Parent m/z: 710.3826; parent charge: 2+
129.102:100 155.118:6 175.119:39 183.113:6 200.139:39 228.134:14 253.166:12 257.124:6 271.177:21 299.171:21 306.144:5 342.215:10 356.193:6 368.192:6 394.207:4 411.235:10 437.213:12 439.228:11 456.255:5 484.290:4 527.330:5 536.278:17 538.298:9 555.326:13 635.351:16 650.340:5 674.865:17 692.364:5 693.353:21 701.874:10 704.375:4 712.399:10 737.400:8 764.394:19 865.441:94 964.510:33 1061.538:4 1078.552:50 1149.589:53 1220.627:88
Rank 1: AKAANVTEVVFDR [0.99]
Modifications: none; Monoisotopic mass: 1418.7518 Da; Matched intensity: 72%; Backbone bonds with an ion: 11 of 12; Taxon: Akkermansia muciniphila; Residues whose order the peaks leave open: F11-D12
Peak assignments: y1 = 175.119, b2-NH3 = 183.113, b2 = 200.139, b3-H2O = 253.166, int. AAN = 257.124, b3 = 271.177, b4 = 342.215, int. AANV = 356.193, y3 = 437.213, b5-NH3 = 439.228, b5 = 456.255, a6 = 527.330, y4 = 536.278, b6-NH3 = 538.298, b6 = 555.326, y5 = 635.351, y12++ = 674.865, prec-NH3++ = 701.874, y6 = 764.394, y7 = 865.441, y8 = 964.510, y9 = 1078.552, y10 = 1149.589, y11 = 1220.627

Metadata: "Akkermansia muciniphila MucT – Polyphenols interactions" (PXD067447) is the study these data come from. The sample derives from Akkermansia muciniphila ATCC BAA-835. The digesting enzyme was trypsin. Data were collected with HCD fragmentation on Orbitrap Exploris 480.